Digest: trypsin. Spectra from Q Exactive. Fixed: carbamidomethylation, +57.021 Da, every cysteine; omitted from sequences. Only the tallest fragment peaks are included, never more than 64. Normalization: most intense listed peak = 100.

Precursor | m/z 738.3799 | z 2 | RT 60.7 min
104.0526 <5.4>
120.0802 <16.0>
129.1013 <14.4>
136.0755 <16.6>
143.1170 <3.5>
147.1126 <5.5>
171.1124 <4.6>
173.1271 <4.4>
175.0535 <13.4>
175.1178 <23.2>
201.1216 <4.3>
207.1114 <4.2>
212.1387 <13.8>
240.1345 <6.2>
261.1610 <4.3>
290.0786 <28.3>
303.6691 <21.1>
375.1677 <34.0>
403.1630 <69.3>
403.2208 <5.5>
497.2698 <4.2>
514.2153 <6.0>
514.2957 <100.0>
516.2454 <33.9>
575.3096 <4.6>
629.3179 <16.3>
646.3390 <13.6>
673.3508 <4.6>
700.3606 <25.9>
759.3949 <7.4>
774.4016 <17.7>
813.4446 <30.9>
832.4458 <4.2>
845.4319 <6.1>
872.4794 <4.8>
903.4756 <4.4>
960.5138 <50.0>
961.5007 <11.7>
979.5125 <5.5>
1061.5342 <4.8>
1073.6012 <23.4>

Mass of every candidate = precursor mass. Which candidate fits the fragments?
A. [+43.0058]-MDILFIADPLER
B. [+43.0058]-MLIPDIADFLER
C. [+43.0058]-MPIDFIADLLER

A, peptide [+43.0058]-MDILFIADPLER.

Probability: 90%
Marked peaks:
mz,ion
175.1178,y(1)
514.2957,y(4)
629.3179,y(5)
700.3606,y(6)
813.4446,y(7)
960.5138,y(8)
1073.6012,y(9)
175.0535,b(1)
290.0786,b(2)
403.1630,b(3)
516.2454,b(4)
497.2698,y(4)-NH3
375.1677,a(3)
261.1610,LF internal
104.0526,imm(M)
120.0802,imm(F)